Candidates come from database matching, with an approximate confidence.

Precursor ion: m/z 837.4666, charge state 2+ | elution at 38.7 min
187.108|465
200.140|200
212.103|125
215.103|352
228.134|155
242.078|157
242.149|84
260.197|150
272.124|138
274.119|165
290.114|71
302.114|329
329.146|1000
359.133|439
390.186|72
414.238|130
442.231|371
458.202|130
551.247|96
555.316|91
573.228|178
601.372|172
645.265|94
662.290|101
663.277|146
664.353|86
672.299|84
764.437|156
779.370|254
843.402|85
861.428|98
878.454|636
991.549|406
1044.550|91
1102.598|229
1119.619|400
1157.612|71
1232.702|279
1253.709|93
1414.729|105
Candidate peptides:
1) DVNLLQLNYGGNLIK [high]
Modified residues: none
Monoisotopic mass: 1672.9148 Da
Precursor mass error: +2.3 ppm
Share of listed intensity explained: 51%
Cleavages seen: 7 of 14
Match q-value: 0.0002
Order taken from the database: D1-V2, Q6-N8, G10-L13, I14-K15
Annotated peaks: y2 +IK = 260.197 | y6 = 601.372 | y7 +Y = 764.437 | y10 +QLN = 1119.619 | y11 +L = 1232.702 | b2 +DV = 215.103 | b3 +N = 329.146 | b4 +L = 442.231 | b5 +L = 555.316 | b13 = 1414.729 | y10-NH3 = 1102.598 | a2 = 187.108 | a4 = 414.238 | int. NL-CO = 200.140 | int. NL = 228.134 | int. LQ = 242.149

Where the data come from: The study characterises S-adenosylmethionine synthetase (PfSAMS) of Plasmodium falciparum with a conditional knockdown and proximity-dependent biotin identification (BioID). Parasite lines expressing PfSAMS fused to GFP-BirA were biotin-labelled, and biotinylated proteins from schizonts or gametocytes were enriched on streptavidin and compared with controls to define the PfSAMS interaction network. Conditions of this sample: organism: Plasmodium falciparum; strain: NF54; extract: streptavidin pull-down of biotinylated proteins; method: nanoLC-MS/MS Orbitrap Exploris 480 DDA positive mode. The digest was prepared with trypsin. MS2 fragmentation method: HCD.